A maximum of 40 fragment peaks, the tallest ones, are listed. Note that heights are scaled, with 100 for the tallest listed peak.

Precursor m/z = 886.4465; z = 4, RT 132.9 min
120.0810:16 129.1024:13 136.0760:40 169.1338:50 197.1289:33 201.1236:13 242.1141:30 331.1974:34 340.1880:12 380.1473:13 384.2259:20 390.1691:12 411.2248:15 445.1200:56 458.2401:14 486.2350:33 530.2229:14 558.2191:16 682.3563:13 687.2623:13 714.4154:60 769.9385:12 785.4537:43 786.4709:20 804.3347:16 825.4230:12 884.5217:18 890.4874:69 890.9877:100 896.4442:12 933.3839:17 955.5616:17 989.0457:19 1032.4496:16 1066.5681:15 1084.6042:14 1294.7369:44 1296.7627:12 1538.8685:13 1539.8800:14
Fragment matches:
120.0810	imm(F)
129.1024	y1-H2O+
136.0760	imm(Y)
169.1338	int(VP-CO)
197.1289	int(VP)
201.1236	int(VT)
242.1141	int(PGS)
331.1974	y3+
340.1880	int(PLE)
380.1473	int(TYD)
384.2259	y7-H2O++
390.1691	int(PYE)
411.2248	int(PLEA)
486.2350	int(PGSPF)
558.2191	b5-H2O+
687.2623	b6-H2O+
714.4154	y6+
769.9385	y14++
785.4537	y7+
804.3347	b7+
884.5217	y8+
890.4874	y17++
890.9877	y17++ 13C
933.3839	b8+
955.5616	y9+
1032.4496	b9+
1084.6042	y10+
1294.7369	y12+
1538.8685	y14+
1539.8800	y14+ 13C
Best candidate: EEGPYEVEVTYDGVPVPGSPFPLEAVAPTK[Carbamidomethyl]PSK - tentative, 40%
Precursor neutral mass: 3541.757 Da

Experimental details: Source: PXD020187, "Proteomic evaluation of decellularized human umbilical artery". The sample was obtained from Homo sapiens. Sample conditions: material: umbilical artery; treatment: native (not decellularized). Protein digestion was performed with trypsin. Spectra were acquired by HCD fragmentation; the instrument was LTQ.